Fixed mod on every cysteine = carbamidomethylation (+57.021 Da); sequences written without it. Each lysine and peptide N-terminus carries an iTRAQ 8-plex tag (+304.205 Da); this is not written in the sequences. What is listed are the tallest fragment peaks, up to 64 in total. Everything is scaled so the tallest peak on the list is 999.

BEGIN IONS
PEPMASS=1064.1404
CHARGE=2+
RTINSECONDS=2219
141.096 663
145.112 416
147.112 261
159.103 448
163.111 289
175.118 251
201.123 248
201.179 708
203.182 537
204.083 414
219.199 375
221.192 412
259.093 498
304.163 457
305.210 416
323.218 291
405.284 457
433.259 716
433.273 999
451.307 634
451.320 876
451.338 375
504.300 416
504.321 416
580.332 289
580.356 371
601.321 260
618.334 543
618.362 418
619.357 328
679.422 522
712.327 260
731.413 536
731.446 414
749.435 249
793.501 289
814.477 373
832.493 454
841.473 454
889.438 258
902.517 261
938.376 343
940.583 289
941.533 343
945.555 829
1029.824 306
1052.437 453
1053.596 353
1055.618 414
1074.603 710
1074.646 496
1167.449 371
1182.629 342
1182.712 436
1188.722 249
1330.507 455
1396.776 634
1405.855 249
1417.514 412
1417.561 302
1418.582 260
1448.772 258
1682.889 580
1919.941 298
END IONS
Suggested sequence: QANITIELFNVEK
ID confidence: 99%
Monoisotopic mass: 2126.2197 Da
Mass error: +21.9 ppm
Share of listed intensity explained: 32%
Bonds covered: 10 of 12
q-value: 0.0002
From protein: Protein SIEVE ELEMENT OCCLUSION B (DS421_19g660000, A0A6B9V9X0)
Organism: Arachis hypogaea
Neutral mass: 2126.266 Da
Residues whose order the peaks leave open: L8-N10
Marked peaks: 305.210 [tag ion], 405.284 [a1], 433.273 [b1], 451.320 [y1], 504.300 [b2], 580.356 [y2], 601.321 [b3-NH3], 618.362 [b3], 679.422 [y3], 731.446 [b4], 814.477 [b5-H2O], 832.493 [b5], 945.555 [b6], 1055.618 [prec-NH3 2+], 1074.603 [b7], 1396.776 [y9], 1448.772 [b10]

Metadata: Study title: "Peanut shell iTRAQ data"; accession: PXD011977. Sample from Arachis hypogaea. Experimental condition: run type: fraction series; material: shell; extract: high-pH reversed-phase peptide fraction; itraq channels: mixed treatment conditions. Proteolysis: trypsin. The experiment used TripleTOF 5600 as its mass spectrometer.